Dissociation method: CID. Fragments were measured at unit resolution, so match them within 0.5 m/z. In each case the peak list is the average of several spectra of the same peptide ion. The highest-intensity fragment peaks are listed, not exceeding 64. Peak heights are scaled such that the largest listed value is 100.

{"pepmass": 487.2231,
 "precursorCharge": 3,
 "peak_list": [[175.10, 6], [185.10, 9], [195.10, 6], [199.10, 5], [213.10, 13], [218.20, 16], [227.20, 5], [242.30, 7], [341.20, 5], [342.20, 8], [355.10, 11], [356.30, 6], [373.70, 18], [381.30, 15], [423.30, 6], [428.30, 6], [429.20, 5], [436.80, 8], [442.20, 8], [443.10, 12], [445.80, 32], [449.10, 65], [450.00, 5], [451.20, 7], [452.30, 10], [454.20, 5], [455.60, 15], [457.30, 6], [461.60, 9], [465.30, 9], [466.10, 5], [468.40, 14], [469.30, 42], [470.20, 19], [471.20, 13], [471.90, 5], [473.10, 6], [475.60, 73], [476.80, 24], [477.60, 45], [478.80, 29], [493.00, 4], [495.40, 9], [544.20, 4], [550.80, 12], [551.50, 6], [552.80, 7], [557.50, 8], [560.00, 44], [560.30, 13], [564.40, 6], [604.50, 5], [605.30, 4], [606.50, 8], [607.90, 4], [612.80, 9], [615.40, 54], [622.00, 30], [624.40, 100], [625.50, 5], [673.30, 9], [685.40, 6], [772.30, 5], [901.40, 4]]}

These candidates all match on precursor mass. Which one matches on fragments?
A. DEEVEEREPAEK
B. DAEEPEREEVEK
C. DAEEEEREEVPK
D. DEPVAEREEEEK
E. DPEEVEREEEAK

Best fit: E

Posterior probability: 99%
Labelled peaks:
ion	m/z
y2	218.20
y6²⁺	381.30
y7²⁺	445.80
y8²⁺	495.40
y9²⁺	560.00
y9³⁺	373.70
y10²⁺	624.40
y11²⁺	673.30
y11³⁺	449.10
b2	213.10
b3	342.20
b7²⁺	428.30
b8²⁺	493.00
b9²⁺	557.50
b10²⁺	622.00
y7-H2O²⁺	436.80
y9-H2O²⁺	550.80
b2-H2O	195.10
b10-H2O²⁺	612.80
a2	185.10
a4 or y11-H2O³⁺	443.10